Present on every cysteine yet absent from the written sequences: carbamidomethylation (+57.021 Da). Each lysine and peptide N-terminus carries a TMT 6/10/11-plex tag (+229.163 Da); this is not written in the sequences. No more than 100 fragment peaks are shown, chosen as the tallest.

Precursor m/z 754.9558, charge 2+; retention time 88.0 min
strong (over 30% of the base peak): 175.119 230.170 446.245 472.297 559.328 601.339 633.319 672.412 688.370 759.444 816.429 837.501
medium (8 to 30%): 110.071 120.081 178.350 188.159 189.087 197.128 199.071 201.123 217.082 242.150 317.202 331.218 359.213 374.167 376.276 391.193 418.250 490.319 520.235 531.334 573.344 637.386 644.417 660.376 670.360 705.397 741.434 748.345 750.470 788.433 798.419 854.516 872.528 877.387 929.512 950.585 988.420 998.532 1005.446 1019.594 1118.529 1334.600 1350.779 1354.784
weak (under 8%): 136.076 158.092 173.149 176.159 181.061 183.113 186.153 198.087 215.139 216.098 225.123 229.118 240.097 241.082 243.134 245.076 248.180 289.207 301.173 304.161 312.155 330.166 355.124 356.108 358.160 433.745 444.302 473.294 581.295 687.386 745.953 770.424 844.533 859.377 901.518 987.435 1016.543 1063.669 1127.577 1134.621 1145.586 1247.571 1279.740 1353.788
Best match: SELISLFNK
Estimated probability: 99%
Modifications: only the fixed ones
Calculated mass: 1507.9016 Da
Precursor mass error: -3.0 ppm
Matched intensity: 36%
Cleavages seen: 8 of 8
Measured neutral mass: 1507.897 Da
Ions assigned: immonium F at 120.081, intact tag at 230.170, a1 at 289.207, b1 at 317.202, y1 at 376.276, a2 at 418.250, b2 at 446.245, y2-NH3 at 473.294, y2 at 490.319, a3 at 531.334, b3 at 559.328, y3 at 637.386, a4 at 644.417, b4 at 672.412, b5-H2O at 741.434, precursor-H2O^2+ at 745.953, y4 at 750.470, b5 at 759.444, y5 at 837.501, a6 at 844.533, b6-H2O at 854.516, b6 at 872.528, y6 at 950.585, b7 at 1019.594, y7 at 1063.669

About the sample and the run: Species listed for the study: Homo sapiens and Mus musculus. Conditions of this sample: material: patient-derived xenograft tumor; clinical group: ER-positive breast cancer; fraction: 05. Proteolysis: trypsin. Instrument used: LTQ Orbitrap. Fragmentation used: HCD.